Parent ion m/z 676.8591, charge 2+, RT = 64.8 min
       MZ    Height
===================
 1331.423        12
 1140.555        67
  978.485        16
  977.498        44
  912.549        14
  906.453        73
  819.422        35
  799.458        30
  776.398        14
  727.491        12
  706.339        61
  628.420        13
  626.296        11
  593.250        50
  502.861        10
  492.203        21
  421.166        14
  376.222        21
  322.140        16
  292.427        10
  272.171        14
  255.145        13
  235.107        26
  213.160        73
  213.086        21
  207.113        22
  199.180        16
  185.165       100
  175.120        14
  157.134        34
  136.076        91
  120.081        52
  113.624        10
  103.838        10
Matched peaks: 175.120 = y1; 272.171 = y2; 421.166 = y3; 492.203 = y4; 593.250 = y5; 706.339 = y6; 819.422 = y7; 906.453 = y8; 977.498 = y9; 1140.555 = y10; 213.160 = b2; 376.222 = b3; 255.145 = y2-NH3; 185.165 = a2; 207.113 = internal YA-CO; 235.107 = internal YA; 322.140 = internal YAS; 136.076 = imm Y
Proposed peptides:
1. VLYASLLTAC[Methylthio]PR, secure, 99%
PTMs: methylthio (MMTS) blocking on C10; Monoisotopic mass: 1351.6992 Da; Mass error: +3.3 ppm; Backbone bonds with an ion: 10 of 11; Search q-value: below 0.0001; From protein: Translation elongation factor 2 (LOC103518196, A0A1S3DI48); Location: 709-720; Residues whose order the peaks leave open: V1-L2

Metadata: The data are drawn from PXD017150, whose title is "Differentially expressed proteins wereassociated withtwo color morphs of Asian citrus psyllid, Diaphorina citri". organism=Diaphorina citri. The protease used was trypsin. These spectra were measured on Q Exactive.